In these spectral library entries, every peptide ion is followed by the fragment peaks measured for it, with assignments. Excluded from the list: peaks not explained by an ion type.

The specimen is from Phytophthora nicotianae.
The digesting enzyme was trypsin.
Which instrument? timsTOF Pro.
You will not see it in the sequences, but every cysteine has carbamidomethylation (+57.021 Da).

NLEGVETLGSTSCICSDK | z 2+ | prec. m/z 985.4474
262.139 / 2.7 "y2+"
349.169 / 1.4 "y3+"
513.271 / 1.8 "b5+"
624.291 / 2.8 "b6-H2O+"
642.311 / 8.0 "b6+"
743.352 / 1.3 "b7+"
838.430 / 5.3 "b8-H2O+"
856.444 / 1.2 "b8+"
913.452 / 4.2 "b9+"
928.438 / 2.9 "y17++"
970.400 / 4.3 "y8+"
1000.496 / 3.9 "b10+"
1114.451 / 4.1 "y10+"
1227.511 / 2.4 "y11+"
1311.564 / 2.3 "y12-NH3+"
1328.587 / 6.4 "y12+"
1457.599 / 3.1 "y13+"
1969.891 / 100.0 "precursor+"
Est. probability: 0.99

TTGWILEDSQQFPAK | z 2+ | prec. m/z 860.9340
315.208 / 8.7 "y3+"
345.160 / 3.2 "internal-TGW"
418.210 / 9.3 "a4+"
444.262 / 1.3 "y4-H2O+"
446.206 / 17.0 "b4+"
458.244 / 3.2 "internal-TGWI"
462.272 / 4.5 "y4+"
531.298 / 5.1 "a5+"
541.282 / 4.5 "b5-H2O+"
559.290 / 21.0 "b5+"
590.331 / 4.5 "y5+"
644.378 / 2.1 "a6+"
654.369 / 2.9 "b6-H2O+"
672.374 / 12.7 "b6+"
718.396 / 3.2 "y6+"
731.376 / 3.1 "y12++"
783.398 / 3.5 "b7-H2O+"
801.421 / 8.0 "b7+"
805.421 / 7.8 "y7+"
920.453 / 15.9 "y8+"
1049.496 / 33.2 "y9+"
1162.580 / 40.9 "y10+"
1259.611 / 10.2 "b11+"
1275.667 / 20.9 "y11+"
1406.661 / 9.3 "b12+"
1518.766 / 10.7 "y13+"
1720.852 / 100.0 "precursor+"
Est. probability: 0.99

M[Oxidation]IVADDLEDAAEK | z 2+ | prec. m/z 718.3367
296.199 / 1.3 "b3-CH4SO+"
332.204 / 1.6 "a3+"
347.188 / 1.5 "y3+"
360.197 / 11.0 "b3+"
418.230 / 1.1 "y4+"
431.229 / 3.3 "b4+"
533.258 / 4.0 "y5+"
546.268 / 2.7 "b5+"
588.279 / 3.5 "y11++"
644.819 / 1.7 "y12++"
662.296 / 9.5 "y6+"
709.319 / 12.9 "precursor-H2O++"
757.373 / 1.4 "y7-H2O+"
774.367 / 1.4 "b7+"
890.417 / 1.5 "y8+"
1005.441 / 23.4 "y9+"
1076.474 / 38.1 "y10+"
1157.536 / 1.9 "y11-H2O+"
1175.548 / 46.4 "y11+"
1288.637 / 1.1 "y12+"
1435.668 / 100.0 "precursor+"
Est. probability: 0.99

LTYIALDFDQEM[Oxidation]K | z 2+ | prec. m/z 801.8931
249.161 / 2.0 "internal-YI-CO"
277.154 / 2.5 "internal-YI"
294.148 / 2.9 "y2+"
360.195 / 35.3 "b3-H2O+"
378.205 / 22.9 "b3+"
449.239 / 13.5 "internal-TYIA"
461.278 / 4.0 "internal-YIAL"
463.291 / 16.8 "a4+"
473.281 / 2.9 "b4-H2O+"
491.289 / 21.5 "b4+"
534.333 / 11.1 "a5+"
544.315 / 8.8 "b5-H2O+"
551.251 / 11.4 "y4+"
562.325 / 24.5 "b5+"
613.291 / 3.5 "y10++"
647.418 / 9.5 "a6+"
657.403 / 10.2 "b6-H2O+"
666.286 / 22.9 "y5+"
675.409 / 15.9 "b6+"
736.351 / 3.0 "y12-H2O++"
772.440 / 10.1 "b7-H2O+"
790.437 / 5.5 "b7+"
813.350 / 35.0 "y6+"
864.384 / 8.4 "y7-CH4SO+"
910.367 / 1.8 "y7-H2O+"
911.359 / 5.2 "y7-NH3+"
928.375 / 68.1 "y7+"
977.462 / 9.2 "y8-CH4SO+"
1041.461 / 82.1 "y8+"
1048.494 / 11.5 "y9-CH4SO+"
1052.539 / 3.9 "b9+"
1095.464 / 3.3 "y9-NH3+"
1112.497 / 100.0 "y9+"
1180.595 / 1.6 "b10+"
1225.585 / 25.8 "y10+"
1309.656 / 2.5 "b11+"
1388.658 / 55.9 "y11+"
1489.700 / 3.7 "y12+"
1602.778 / 70.4 "precursor+"
Est. probability: 0.99